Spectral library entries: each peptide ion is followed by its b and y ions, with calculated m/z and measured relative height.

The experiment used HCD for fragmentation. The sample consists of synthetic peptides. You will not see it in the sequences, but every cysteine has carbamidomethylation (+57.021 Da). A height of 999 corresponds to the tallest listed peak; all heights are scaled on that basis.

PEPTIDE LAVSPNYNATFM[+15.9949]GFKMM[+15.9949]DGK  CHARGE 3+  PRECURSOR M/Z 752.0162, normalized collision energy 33
m/z 147.113 intensidad 78 = y1
m/z 185.128 intensidad 999 = b2
m/z 204.134 intensidad 294 = y2
m/z 284.197 intensidad 195 = b3
m/z 319.161 intensidad 78 = y3
m/z 371.229 intensidad 141 = b4
m/z 466.197 intensidad 32 = y4
m/z 597.237 intensidad 77 = y5
m/z 612.267 intensidad 24 = y10++
m/z 698.309 intensidad 63 = y12++
m/z 725.332 intensidad 76 = y6
m/z 755.330 intensidad 105 = y13++
m/z 836.862 intensidad 109 = y14++
m/z 893.883 intensidad 128 = y15++
m/z 929.422 intensidad 90 = y8
m/z 942.410 intensidad 252 = y16++
m/z 985.926 intensidad 141 = y17++
m/z 1223.526 intensidad 66 = y10
m/z 1324.573 intensidad 67 = y11
m/z 1325.620 intensidad 71 = b12
m/z 1509.653 intensidad 24 = y13

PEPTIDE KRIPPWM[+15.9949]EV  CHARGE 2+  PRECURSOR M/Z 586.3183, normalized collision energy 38
m/z 118.086 intensidad 314 = y1
m/z 285.203 intensidad 948 = b2
m/z 389.740 intensidad 330 = b6++
m/z 398.287 intensidad 388 = b3
m/z 463.257 intensidad 254 = b7++
m/z 495.340 intensidad 410 = b4
m/z 592.393 intensidad 401 = b5
m/z 774.349 intensidad 208 = y6
m/z 778.472 intensidad 999 = b6
m/z 925.508 intensidad 179 = b7

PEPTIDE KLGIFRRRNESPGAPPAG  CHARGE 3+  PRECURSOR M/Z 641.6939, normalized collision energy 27
m/z 147.076 intensidad 9 = y2
m/z 244.129 intensidad 105 = y3
m/z 341.182 intensidad 494 = y4
m/z 566.293 intensidad 16 = y7
m/z 635.878 intensidad 59 = b10++
m/z 653.325 intensidad 15 = y8
m/z 679.394 intensidad 17 = b11++
m/z 756.431 intensidad 35 = b13++
m/z 791.950 intensidad 999 = b14++
m/z 840.476 intensidad 47 = b15++
m/z 841.448 intensidad 47 = y16++
m/z 897.990 intensidad 26 = y17++

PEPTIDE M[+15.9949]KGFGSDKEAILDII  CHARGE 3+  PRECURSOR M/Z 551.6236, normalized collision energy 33
m/z 132.102 intensidad 681 = y1
m/z 245.186 intensidad 160 = y2
m/z 276.138 intensidad 169 = b2
m/z 333.159 intensidad 70 = b3
m/z 434.205 intensidad 18 = b8++
m/z 480.228 intensidad 84 = b4
m/z 498.726 intensidad 56 = b9++
m/z 534.245 intensidad 358 = b10++
m/z 537.249 intensidad 33 = b5
m/z 590.787 intensidad 601 = b11++
m/z 624.281 intensidad 32 = b6
m/z 647.329 intensidad 172 = b12++
m/z 704.842 intensidad 999 = b13++
m/z 739.308 intensidad 75 = b7
m/z 761.385 intensidad 62 = b14++
m/z 867.403 intensidad 25 = b8
m/z 996.445 intensidad 33 = b9
m/z 1067.483 intensidad 55 = b10
m/z 1180.567 intensidad 29 = b11
m/z 1408.678 intensidad 16 = b13

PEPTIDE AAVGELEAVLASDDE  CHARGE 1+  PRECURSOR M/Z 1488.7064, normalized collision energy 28
m/z 242.150 intensidad 19 = b3
m/z 263.087 intensidad 11 = y2
m/z 299.171 intensidad 16 = b4
m/z 378.114 intensidad 10 = y3
m/z 428.214 intensidad 94 = b5
m/z 465.146 intensidad 29 = y4
m/z 536.183 intensidad 64 = y5
m/z 541.298 intensidad 185 = b6
m/z 649.268 intensidad 87 = y6
m/z 670.341 intensidad 447 = b7
m/z 741.378 intensidad 999 = b8
m/z 748.336 intensidad 43 = y7
m/z 819.373 intensidad 53 = y8
m/z 840.446 intensidad 776 = b9
m/z 948.416 intensidad 20 = y9
m/z 953.530 intensidad 358 = b10
m/z 1024.567 intensidad 156 = b11
m/z 1061.500 intensidad 20 = y10
m/z 1111.599 intensidad 26 = b12
m/z 1226.626 intensidad 11 = b13

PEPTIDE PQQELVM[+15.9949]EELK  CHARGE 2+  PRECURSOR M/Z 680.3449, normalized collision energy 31
m/z 147.113 intensidad 204 = y1
m/z 226.119 intensidad 999 = b2
m/z 260.197 intensidad 229 = y2
m/z 354.177 intensidad 271 = b3
m/z 389.239 intensidad 69 = y3
m/z 439.239 intensidad 7 = y7++
m/z 483.220 intensidad 202 = b4
m/z 518.282 intensidad 124 = y4
m/z 596.304 intensidad 134 = b5
m/z 631.818 intensidad 34 = y10++
m/z 665.317 intensidad 280 = y5
m/z 695.372 intensidad 107 = b6
m/z 764.386 intensidad 203 = y6
m/z 842.408 intensidad 30 = b7
m/z 877.470 intensidad 160 = y7
m/z 971.450 intensidad 31 = b8
m/z 1006.513 intensidad 184 = y8
m/z 1100.493 intensidad 49 = b9
m/z 1134.571 intensidad 314 = y9
m/z 1262.630 intensidad 38 = y10

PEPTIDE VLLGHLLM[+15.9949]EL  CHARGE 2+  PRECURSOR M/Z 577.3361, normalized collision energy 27
m/z 132.102 intensidad 491 = y1
m/z 213.160 intensidad 652 = b2
m/z 408.180 intensidad 351 = y3
m/z 746.492 intensidad 467 = b7
m/z 828.428 intensidad 382 = y7
m/z 893.528 intensidad 335 = b8
m/z 941.512 intensidad 999 = y8
m/z 1022.570 intensidad 402 = b9

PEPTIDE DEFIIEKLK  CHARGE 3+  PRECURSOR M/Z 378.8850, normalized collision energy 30
m/z 147.113 intensidad 248 = y1
m/z 245.077 intensidad 287 = b2
m/z 260.197 intensidad 237 = y2
m/z 315.713 intensidad 170 = y5++
m/z 372.255 intensidad 137 = y6++
m/z 388.292 intensidad 267 = y3
m/z 392.145 intensidad 86 = b3
m/z 445.789 intensidad 57 = y7++
m/z 510.310 intensidad 23 = y8++
m/z 517.334 intensidad 613 = y4
m/z 630.419 intensidad 999 = y5
m/z 743.503 intensidad 176 = y6